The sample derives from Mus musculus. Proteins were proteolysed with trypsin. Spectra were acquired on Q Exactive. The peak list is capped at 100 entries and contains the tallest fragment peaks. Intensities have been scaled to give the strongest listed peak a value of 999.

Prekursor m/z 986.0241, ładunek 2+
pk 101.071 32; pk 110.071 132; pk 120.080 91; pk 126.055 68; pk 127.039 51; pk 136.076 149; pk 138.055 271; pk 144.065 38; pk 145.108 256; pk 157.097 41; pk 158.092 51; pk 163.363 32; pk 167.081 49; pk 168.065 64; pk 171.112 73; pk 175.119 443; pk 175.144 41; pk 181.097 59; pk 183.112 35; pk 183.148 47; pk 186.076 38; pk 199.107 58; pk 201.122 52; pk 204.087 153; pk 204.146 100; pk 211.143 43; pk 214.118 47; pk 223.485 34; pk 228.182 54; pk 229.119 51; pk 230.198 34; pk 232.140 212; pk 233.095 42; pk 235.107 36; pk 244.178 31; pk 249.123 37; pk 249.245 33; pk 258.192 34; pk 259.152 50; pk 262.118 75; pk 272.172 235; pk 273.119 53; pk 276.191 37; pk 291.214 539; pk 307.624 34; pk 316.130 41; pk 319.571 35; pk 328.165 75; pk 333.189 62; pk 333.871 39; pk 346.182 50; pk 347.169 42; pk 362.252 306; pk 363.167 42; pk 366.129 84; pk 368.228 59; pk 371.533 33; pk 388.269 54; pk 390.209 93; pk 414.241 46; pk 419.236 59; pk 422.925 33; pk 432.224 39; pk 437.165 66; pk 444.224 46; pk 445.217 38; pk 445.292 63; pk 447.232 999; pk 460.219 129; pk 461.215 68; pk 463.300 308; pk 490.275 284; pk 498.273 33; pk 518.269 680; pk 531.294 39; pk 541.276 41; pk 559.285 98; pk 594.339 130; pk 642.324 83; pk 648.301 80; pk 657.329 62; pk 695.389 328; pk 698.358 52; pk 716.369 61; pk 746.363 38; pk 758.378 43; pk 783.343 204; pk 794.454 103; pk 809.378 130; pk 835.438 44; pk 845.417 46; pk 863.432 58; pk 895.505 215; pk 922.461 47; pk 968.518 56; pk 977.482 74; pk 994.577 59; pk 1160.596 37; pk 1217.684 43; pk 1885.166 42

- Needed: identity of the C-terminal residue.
  That is lysine (K).

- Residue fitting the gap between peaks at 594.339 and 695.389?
  Observed difference: 101.050. Matching residue: threonine (T). Residue mass: 101.048.

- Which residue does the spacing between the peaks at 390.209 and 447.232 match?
  The two peaks differ by 57.023; this matches glycine (G), residue mass 57.021.

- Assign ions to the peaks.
  291.214: y1+ +K[+144.1021]
362.252: y2+ +A
463.300: y3+ +T
594.339: y4+ +M
695.389: y5+ +T
794.454: y6+ +V
895.505: y7+ +T
994.577: y8+ +V
232.140: b1+ +[+144.1021]-S
333.189: b2+ +T
390.209: b3+ +G
447.232: b4+ +G
518.269: b5+ +A
716.369: b7+ +PT
863.432: b8+ +F
977.482: b9+ +N
445.292: y3-H2O+
698.358: b7-H2O+
204.146: a1+
419.236: a4+
490.275: a5+
835.438: a8+
171.112: internal-PT-CO
181.097: internal-PT-H2O
183.112: internal-VT-H2O
199.107: internal-PT
201.122: internal-VT
214.118: internal-NV
233.095: internal-TM
249.123: internal-TF
262.118: internal-FN
363.167: internal-TFN
460.219: internal-PTFN
559.285: internal-PTFNV
120.080: imm. F
145.108: whole tag

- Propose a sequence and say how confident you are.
  [+144.1021]-STGGAPTFNVTVTMTAK[+144.1021]
Chance of being right: 0.99

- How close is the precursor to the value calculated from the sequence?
  -2.5 ppm, based on a calculated m/z of 986.0266.

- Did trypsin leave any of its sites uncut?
  No.

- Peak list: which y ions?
  y1, y2, y3, y4, y5, y6, y7 and y8.

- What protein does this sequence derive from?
  Profilin-1 (Pfn1, P62962), residues 92 to 108.